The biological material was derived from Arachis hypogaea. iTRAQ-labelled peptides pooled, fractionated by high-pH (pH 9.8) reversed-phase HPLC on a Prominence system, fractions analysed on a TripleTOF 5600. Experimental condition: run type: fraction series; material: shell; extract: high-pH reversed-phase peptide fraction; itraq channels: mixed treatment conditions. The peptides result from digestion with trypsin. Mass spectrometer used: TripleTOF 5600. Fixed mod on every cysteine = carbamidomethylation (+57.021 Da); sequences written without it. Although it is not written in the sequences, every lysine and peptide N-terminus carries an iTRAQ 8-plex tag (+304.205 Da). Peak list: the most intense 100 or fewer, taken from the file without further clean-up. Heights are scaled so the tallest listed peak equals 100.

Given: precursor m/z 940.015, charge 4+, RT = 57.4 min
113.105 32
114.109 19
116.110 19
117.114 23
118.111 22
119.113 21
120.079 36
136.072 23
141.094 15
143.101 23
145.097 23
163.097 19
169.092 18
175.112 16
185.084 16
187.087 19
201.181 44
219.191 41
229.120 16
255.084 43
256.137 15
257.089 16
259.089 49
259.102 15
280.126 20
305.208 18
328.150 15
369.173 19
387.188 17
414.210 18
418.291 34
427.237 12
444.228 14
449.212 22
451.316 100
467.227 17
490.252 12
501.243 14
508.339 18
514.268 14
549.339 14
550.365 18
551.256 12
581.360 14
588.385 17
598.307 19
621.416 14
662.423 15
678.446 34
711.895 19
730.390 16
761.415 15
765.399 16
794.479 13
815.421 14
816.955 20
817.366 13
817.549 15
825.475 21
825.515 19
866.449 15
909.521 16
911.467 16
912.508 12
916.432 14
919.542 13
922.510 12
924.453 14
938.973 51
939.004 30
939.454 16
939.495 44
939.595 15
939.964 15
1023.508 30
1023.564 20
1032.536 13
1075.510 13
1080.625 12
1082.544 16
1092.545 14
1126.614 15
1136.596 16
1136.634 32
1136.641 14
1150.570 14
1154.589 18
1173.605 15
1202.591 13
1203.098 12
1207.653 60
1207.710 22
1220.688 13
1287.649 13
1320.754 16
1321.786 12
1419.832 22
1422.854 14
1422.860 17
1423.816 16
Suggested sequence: GFATIDNLALVNVEGTGMAGVPGTASAIFGAVK
Confidence: highly likely, 90%
Modified residues: only the fixed ones
Monoisotopic mass: 3756.0382 Da
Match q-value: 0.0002
Order not shown by the fragments: G1-I5, D6-L8, N12-M18, A19-V21, P22-I28, A31-V32
Explained peaks: 113.105 (tag reporter), 114.109 (tag reporter), 116.110 (tag reporter), 117.114 (tag reporter), 118.111 (tag reporter), 119.113 (tag reporter), 451.316 (y1), 621.416 (y3), 678.446 (y4), 794.479 (b5), 816.955 (y15-NH3++), 825.475 (y15++), 825.515 (y5), 1136.634 (b8), 1207.653 (b9), 1320.754 (b10), 1419.832 (b11), 1422.854 (y12)